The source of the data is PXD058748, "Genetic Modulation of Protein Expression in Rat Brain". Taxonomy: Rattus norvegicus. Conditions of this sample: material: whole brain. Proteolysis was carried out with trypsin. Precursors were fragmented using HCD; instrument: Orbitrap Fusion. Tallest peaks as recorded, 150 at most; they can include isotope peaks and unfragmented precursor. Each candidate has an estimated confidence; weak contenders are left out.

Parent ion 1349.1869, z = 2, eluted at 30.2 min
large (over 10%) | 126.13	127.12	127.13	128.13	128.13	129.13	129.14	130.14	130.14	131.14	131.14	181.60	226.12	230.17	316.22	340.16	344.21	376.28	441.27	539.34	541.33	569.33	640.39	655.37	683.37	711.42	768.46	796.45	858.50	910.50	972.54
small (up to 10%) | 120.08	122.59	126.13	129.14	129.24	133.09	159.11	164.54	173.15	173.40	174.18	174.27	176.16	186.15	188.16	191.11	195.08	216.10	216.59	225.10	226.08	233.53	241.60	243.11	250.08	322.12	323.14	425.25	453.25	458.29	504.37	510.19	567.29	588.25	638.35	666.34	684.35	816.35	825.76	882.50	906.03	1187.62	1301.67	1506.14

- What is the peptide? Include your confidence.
  [TMT6plex]-NPQNINPSSSQNSQNFATYK[TMT6plex]
Assignment confidence: very strong
Other contenders: none in contention

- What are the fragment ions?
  [(376.28, "y1+"), (539.34, "y2+"), (640.39, "y3+"), (711.42, "y4+"), (858.50, "y5+"), (972.54, "y6+"), (1187.62, "y8+"), (1301.67, "y9+"), (344.21, "b1+"), (441.27, "b2+"), (569.33, "b3+"), (683.37, "b4+"), (796.45, "b5+"), (910.50, "b6+"), (666.34, "b4-NH3+"), (316.22, "a1+"), (541.33, "a3+"), (655.37, "a4+"), (768.46, "a5+"), (882.50, "a6+"), (216.10, "internal SQ"), (226.12, "internal PQ"), (243.11, "internal QN"), (340.16, "internal PQN"), (453.25, "internal PQNI"), (567.29, "internal PQNIN"), (120.08, "Imm-F"), (230.17, "cleaved tag"), (126.13, "tag reporter"), (126.13, "tag reporter"), (127.12, "tag reporter"), (127.13, "tag reporter"), (128.13, "tag reporter"), (128.13, "tag reporter"), (129.13, "tag reporter"), (129.14, "tag reporter"), (129.14, "tag reporter"), (130.14, "tag reporter"), (130.14, "tag reporter"), (131.14, "tag reporter"), (131.14, "tag reporter")]

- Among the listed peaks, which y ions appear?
  y1, y2, y3, y4, y5, y6, y8 and y9.